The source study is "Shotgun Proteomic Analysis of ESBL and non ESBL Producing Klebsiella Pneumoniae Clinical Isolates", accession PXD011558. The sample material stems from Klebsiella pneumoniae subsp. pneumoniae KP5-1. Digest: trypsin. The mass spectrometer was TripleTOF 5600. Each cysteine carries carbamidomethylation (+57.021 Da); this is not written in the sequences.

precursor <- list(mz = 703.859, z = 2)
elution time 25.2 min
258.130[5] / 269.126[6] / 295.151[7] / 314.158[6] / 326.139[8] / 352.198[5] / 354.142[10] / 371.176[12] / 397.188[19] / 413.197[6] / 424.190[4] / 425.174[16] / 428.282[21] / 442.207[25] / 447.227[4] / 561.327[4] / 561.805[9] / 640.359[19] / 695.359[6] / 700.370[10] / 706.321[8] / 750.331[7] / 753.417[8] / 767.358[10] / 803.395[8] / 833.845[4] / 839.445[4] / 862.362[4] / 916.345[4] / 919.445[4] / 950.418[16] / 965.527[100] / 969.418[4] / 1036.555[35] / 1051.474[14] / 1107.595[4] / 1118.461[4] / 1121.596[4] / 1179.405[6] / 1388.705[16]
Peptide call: GAGNAAPDIPDPIAK, probable
Chemical formula: C61H99N17O21
Share of listed intensity explained: 55%
Backbone bonds with an ion: 5 of 14
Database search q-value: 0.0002
Precursor neutral mass: 1405.703 Da
Residues whose order the peaks leave open: G1-N4, P7-I9, P10-D11, P12-K15
Annotation: 428.282 is y4; 640.359 is y6; 965.527 is y9; 1036.555 is y10; 1107.595 is y11; 442.207 is b6; 767.358 is b9; 354.142 is b5-17; 424.190 is b6-18; 425.174 is b6-17; 750.331 is b9-17; 695.359 is precursor-17^2